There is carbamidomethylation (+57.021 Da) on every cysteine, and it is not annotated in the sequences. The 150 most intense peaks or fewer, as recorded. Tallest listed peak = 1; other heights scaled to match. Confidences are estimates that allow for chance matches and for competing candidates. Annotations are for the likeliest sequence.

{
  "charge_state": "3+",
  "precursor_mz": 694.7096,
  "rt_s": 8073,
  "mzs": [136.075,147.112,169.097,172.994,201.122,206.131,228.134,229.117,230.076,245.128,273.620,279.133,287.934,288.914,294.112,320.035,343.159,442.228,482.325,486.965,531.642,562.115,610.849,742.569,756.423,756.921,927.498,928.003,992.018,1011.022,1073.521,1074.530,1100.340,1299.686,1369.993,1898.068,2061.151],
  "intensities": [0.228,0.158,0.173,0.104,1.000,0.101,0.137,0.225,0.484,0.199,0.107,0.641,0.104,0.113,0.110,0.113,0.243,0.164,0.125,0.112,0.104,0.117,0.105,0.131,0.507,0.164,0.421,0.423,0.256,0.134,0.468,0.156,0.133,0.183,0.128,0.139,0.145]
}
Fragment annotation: 147.112 (y1 +K), 1073.521 (y9), 1299.686 (y11 +LL), 756.423 (y13²⁺ +VI), 927.498 (y16²⁺ +DNL), 992.018 (y17²⁺ +E), 229.117 (b2 +VE), 201.122 (a2), 228.134 (internal-NL), 230.076 (internal-DN), 343.159 (internal-DNL), 442.228 (internal-DNLV), 756.921 (y13²⁺ iso1), 928.003 (y16²⁺ iso1), 1074.530 (y9 iso1)
Possible peptides:
1. VEDNLVILLSDLTMHELK (confidence 90%)
Modifications: none
Elemental formula: C92H156N22O30S
Theoretical neutral mass: 2081.1078 Da
Explained intensity: 60%
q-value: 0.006

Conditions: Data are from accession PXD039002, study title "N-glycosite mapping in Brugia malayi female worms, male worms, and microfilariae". The specimen is from Brugia malayi. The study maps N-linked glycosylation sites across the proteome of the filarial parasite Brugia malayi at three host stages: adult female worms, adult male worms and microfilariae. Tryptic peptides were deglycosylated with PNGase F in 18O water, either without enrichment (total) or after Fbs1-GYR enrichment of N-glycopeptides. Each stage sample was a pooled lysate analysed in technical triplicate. Conditions of this sample: material: whole worms; time: adult female; treatment: PNGase F deglycosylation in 18O water; extract: total tryptic peptides (no enrichment). Proteins were digested with trypsin. Acquisition: HCD on Q Exactive.